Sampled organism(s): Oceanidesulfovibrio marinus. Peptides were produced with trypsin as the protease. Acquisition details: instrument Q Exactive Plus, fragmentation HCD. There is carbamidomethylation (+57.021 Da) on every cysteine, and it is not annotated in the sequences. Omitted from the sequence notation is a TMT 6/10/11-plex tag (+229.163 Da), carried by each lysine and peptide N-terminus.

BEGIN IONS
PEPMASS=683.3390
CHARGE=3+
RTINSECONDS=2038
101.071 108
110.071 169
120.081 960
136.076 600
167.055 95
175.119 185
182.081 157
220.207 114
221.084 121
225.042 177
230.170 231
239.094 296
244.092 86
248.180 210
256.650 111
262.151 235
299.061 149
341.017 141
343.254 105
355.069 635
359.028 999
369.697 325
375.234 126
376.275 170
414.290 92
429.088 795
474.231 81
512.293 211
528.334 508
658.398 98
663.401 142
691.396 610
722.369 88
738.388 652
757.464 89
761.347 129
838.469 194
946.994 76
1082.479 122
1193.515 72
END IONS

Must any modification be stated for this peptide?
No, none to report.

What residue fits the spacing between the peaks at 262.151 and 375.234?
A residue mass of 113.084, that of leucine or isoleucine (L/I), matches the observed gap of 113.083.

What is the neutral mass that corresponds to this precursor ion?
Neutral mass: 2046.995 Da; formula: (m/z − 1.00728) × 3.

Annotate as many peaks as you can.
- 175.119: y1 +R
- 262.151: y2 +S
- 375.234: y3 +L
- 512.293: y4 +H
- 256.650: y4 2+
- 738.388: y6 +PE
- 369.697: y6 2+
- 1082.479: y9 +DND
- 343.254: b1 +L
- 414.290: b2 +A
- 528.334: b3 +N
- 691.396: b4 +Y
- 838.469: b5 +F
- 1193.515: y10-NH3
- 663.401: a4
- 244.092: int. QD
- 101.071: Q immonium
- 110.071: H immonium
- 120.081: F immonium
- 136.076: Y immonium
- 230.170: intact tag

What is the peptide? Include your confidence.
LANYFQDNDPEHLSR
Confidence: 99%

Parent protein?
Uncharacterized protein (E8L03_14905, A0ABX6NHM4), residues 25 to 39 (shared; other genes: 1).

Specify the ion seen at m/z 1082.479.
Peak m/z 1082.479 -> y9: the last 9 residues (DNDPEHLSR), charge 1+.